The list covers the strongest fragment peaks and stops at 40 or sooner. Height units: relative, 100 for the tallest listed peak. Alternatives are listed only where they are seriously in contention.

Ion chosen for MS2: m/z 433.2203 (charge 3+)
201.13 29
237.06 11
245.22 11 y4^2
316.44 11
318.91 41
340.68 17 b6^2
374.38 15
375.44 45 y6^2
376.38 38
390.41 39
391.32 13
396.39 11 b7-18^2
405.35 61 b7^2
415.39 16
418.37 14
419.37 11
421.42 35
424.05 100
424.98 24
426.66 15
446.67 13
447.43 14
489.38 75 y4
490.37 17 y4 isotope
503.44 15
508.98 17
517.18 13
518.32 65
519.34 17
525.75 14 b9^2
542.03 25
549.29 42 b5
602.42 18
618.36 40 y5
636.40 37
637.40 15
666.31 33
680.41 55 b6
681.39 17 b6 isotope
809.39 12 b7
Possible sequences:
1. KAAYDMEIQTK - 0.98
Molecular formula: C56H92N14O19S
Observed mass: 1296.639 Da

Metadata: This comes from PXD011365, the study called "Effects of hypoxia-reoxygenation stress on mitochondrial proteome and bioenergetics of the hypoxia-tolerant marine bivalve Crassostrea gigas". The sample material stems from Magallana gigas. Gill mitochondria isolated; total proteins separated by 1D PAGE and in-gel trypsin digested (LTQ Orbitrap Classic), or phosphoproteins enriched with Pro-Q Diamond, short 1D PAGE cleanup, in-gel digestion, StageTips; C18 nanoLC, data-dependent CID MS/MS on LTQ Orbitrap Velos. Sample conditions: material: gill mitochondria; extract: phosphoprotein-enriched mitochondrial proteins. Digested with trypsin. Low-resolution MS/MS; allow 0.5 m/z on fragment masses.